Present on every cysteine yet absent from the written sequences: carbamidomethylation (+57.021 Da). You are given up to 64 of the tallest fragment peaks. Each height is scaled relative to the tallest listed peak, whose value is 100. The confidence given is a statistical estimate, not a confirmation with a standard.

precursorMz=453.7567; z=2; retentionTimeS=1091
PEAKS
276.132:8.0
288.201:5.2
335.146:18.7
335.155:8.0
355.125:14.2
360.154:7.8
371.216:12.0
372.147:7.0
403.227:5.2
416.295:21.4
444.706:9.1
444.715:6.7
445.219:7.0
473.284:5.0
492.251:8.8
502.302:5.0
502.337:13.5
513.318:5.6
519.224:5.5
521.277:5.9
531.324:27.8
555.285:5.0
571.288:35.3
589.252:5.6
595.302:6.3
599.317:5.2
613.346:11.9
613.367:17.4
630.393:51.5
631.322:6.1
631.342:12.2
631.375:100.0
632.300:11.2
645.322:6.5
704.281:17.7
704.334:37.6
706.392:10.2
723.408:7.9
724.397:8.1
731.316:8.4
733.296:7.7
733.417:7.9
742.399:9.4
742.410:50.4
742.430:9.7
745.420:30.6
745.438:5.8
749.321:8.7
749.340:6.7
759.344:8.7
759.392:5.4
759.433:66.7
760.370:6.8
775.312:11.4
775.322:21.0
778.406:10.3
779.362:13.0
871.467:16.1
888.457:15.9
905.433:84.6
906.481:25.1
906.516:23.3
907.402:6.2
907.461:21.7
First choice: FQENLKK
Chance of being right: 0.95
Mods: none; Error: +2.0 ppm; Explained intensity: 29%; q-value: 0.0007; From protein: Large ribosomal subunit protein uL4 (rplD, A0A3M7LGB0); Residues: 203-209; Protein's organism: Chryseobacterium nematophagum
Ion assignments: 276.132 -> b2, 371.216 -> y6-H2O(2+), 372.147 -> internal QEN, 502.337 -> y4, 519.224 -> b4, 613.367 -> y5-H2O, 631.375 -> y5, 632.300 -> b5, 742.399 -> b6-H2O, 742.410 -> y6-NH3, 759.433 -> y6

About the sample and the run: The sample was obtained from Chryseobacterium nematophagum. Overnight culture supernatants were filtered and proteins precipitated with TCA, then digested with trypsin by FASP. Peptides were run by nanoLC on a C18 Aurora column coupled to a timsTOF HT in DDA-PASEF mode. Sample details: material: culture supernatant (secreted proteins); genotype: wild type; time: overnight culture; extract: TCA precipitation. Proteins were digested with trypsin. For these measurements the instrument was timsTOF HT.